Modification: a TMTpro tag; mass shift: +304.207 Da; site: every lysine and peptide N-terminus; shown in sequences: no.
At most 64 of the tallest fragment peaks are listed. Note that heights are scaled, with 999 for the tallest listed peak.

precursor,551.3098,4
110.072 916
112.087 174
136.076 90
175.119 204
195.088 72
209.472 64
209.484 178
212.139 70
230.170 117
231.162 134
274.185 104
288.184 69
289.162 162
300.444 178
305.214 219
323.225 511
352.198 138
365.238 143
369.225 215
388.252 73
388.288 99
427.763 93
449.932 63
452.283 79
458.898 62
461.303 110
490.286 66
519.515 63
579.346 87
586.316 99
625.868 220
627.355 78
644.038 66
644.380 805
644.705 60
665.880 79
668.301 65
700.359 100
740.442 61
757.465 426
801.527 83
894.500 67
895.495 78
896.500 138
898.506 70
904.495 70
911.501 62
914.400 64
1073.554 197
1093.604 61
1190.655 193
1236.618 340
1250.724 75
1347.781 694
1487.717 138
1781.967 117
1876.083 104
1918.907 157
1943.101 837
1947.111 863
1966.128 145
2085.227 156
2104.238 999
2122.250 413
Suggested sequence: RNS(+79.97)LPPSHQKPPR
Match confidence: 0.99
Chemical formula: C81[13C]14H159N26[15N]4O27P
Error: +1.0 ppm
Protein: Acetyl-CoA carboxylase 2 (ACACB, O00763)
Residues: 89-101
Protein's organism: Homo sapiens
Order not fixed by the main ion series: S3-L4, P6-Q9
Peaks accounted for: y1 175.119; y3 369.225; y4 801.527; y8 1250.724; y8++ 625.868; y9 1347.781; y9+++ 449.932; b1++ 231.162; b2++ 288.184; y3-NH3 352.198; y9-NH3++ 665.880; b3-H3PO4 644.380; b4-H3PO4 757.465; b5-H3PO4++ 427.763; imm. H 110.072; imm. R-NH3 112.087; intact tag 305.214

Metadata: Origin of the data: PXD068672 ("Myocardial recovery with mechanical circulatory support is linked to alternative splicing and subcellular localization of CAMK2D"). Sample origin: Homo sapiens. The study looks for molecular signatures of myocardial recovery after left ventricular assist device (LVAD) support in heart failure. Paired pre- and post-LVAD left ventricular samples from responders and non-responders, plus non-failing control hearts, were profiled by TMTpro quantitative proteomics and phosphoproteomics. The sample: material: left ventricular myocardium. Enzyme used for proteolysis: trypsin. Analysis was carried out on Q Exactive HF-X. Multiply charged fragments may be listed at their singly charged m/z, since the data were charge-deconvoluted.